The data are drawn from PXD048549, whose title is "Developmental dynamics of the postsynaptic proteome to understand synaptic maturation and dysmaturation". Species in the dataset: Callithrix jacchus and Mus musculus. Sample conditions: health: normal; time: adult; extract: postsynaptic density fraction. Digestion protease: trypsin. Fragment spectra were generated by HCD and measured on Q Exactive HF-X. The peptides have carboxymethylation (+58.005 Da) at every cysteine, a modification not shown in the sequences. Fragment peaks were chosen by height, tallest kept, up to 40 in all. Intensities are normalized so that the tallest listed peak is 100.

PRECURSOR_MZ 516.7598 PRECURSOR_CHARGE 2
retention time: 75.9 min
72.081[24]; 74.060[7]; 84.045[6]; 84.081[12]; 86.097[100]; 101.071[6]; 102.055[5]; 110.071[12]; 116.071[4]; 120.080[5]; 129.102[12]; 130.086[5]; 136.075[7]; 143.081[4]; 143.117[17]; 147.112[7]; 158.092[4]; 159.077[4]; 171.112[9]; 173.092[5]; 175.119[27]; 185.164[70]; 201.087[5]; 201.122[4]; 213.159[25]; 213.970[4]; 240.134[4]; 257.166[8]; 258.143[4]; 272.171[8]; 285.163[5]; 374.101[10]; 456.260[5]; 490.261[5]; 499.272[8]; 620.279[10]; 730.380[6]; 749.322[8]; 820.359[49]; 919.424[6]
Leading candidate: IVAECNAVR
Confidence in the match: 0.99
Molecular formula: C42H73N13O15S
Error: -1.9 ppm
Explained intensity: 71%
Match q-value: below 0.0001
Observed mass: 1031.505 Da
Order taken from the database: C5-V8
Peak identities: 175.119 is y1 | 620.279 is y5 | 749.322 is y6 | 820.359 is y7 | 919.424 is y8 | 213.159 is b2 | 158.092 is y1-17 | 185.164 is a2 | 143.117 is int VA-28 | 171.112 is int VA | 173.092 is int AE-28 | 201.087 is int AE | 72.081 is immonium V | 84.045 is immonium E-18 | 86.097 is immonium L/I | 102.055 is immonium E